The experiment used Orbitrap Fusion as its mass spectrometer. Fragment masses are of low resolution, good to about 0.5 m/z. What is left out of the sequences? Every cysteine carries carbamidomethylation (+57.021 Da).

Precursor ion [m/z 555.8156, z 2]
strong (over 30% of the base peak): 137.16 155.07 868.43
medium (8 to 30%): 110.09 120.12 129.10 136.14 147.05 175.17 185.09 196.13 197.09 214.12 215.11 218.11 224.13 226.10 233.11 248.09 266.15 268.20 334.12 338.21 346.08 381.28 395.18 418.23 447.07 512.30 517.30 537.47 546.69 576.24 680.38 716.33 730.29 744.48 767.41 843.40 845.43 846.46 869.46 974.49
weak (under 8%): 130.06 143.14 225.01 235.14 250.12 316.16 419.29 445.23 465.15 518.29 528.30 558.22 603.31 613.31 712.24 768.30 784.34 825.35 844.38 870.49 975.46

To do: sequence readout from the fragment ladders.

The neutral mass is 1109.617 Da for the 2+ precursor at m/z 555.8156.

y fragments, read from the C-terminus, starting with one water and one proton (19.018):
y? 155.07: +136.05 = a stretch that the mass alone does not identify
y? 268.20: +113.13 = L/I
y? 381.28: +113.08 = L/I
y? 512.30: +131.02 = M
y? 613.31: +101.01 = T
y? 744.48: +131.17 = M
y? 845.43: +100.95 = T
y? 974.49: +129.06 = E
Mass difference, last y ion to MH+: 136.13 = a stretch that the mass alone does not identify

b series | from N-terminus | start H+ (1.007):
b2 266.15: +265.14 = a gap that may be H + K/Q (this step gives no order)
b? 730.29: +464.14 = a stretch that the mass alone does not identify
b? 843.40: +113.11 = L/I
Taking water and the last b ion from MH+ leaves 249.21 = a stretch that the mass alone does not identify

Partial sequence: [gap 136.13]ETMTMLL[gap 136.05]. Read L as L or I.

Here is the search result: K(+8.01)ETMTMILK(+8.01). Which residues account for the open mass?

K(+8.01) weighs 136.109, for the gap of 136.13.
K(+8.01) weighs 136.109, for the gap of 136.05.
Calculated mass 1109.616 Da; observed 1109.617 Da.

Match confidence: very high, 99%
Matched peaks: 137.16 -> y1-H2O, 155.07 -> y1, 248.09 -> b2-H2O, 266.15 -> b2, 268.20 -> y2, 381.28 -> y3, 512.30 -> y4, 546.69 -> prec-H2O^2, 613.31 -> y5, 712.24 -> b6-H2O, 730.29 -> b6, 744.48 -> y6, 825.35 -> b7-H2O, 843.40 -> b7, 844.38 -> b7 iso1, 845.43 -> y7, 846.46 -> y7 iso1, 974.49 -> y8, 975.46 -> y8 iso1